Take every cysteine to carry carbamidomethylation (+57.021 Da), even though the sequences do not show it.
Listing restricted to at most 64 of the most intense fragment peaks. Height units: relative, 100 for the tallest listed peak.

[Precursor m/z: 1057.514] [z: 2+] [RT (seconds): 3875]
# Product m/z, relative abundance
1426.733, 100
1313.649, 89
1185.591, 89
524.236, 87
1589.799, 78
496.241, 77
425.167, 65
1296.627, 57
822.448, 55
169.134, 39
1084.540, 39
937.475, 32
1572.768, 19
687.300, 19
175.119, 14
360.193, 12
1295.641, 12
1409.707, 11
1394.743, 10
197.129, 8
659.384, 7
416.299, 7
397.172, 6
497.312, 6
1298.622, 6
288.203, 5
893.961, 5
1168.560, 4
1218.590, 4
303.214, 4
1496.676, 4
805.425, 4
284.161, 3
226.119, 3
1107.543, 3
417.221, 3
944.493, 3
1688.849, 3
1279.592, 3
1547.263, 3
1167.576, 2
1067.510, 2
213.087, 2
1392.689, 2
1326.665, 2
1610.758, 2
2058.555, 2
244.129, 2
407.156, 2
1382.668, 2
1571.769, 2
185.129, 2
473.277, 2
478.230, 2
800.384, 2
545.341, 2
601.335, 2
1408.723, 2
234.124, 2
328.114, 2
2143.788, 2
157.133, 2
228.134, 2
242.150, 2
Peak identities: no ion series assigned
Possible identities: no peptide assigned
Precursor neutral mass: 2113.013 Da

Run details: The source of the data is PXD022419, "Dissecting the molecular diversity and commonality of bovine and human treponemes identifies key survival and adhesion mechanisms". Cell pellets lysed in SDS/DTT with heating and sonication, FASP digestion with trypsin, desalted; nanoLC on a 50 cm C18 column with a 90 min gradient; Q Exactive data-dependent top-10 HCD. Conditions of this sample: organism: Treponema phagedenis; material: cell pellet. Protease used: trypsin. Measurements were performed with Q Exactive as the instrument.